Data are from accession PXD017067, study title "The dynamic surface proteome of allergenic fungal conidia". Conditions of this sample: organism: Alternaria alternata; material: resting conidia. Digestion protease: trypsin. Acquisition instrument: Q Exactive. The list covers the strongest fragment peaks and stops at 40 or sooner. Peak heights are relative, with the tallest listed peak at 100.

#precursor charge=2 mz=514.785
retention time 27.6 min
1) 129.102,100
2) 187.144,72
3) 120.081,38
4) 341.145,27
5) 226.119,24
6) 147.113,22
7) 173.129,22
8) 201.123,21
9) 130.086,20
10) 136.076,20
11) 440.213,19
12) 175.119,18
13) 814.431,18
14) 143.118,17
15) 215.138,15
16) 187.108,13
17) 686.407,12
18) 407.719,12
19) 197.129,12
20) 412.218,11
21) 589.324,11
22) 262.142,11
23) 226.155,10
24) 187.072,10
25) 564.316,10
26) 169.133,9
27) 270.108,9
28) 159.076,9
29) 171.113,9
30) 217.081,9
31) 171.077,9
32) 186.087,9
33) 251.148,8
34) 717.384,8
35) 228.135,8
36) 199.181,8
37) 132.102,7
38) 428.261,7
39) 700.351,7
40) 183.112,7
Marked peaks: 147.113 = y1 +K, 262.142 = y2 +D, 589.324 = y5 +DVL, 717.384 = y6 +Q, 814.431 = y7 +P, 407.719 = y7++, 215.138 = b2 +TL, 129.102 = y1-H2O, 130.086 = y1-NH3, 700.351 = y6-NH3, 197.129 = b2-H2O, 187.144 = a2, 341.145 = internal PQD, 440.213 = internal PQDV
Candidates, best first:
1) TLPQDVLDK - 0.99
Cleavages seen: 5 of 8 | Neutral mass: 1027.555 Da | Termini: one end was not made by the enzyme | Residues the ladder does not order: T1-L2, D5-L7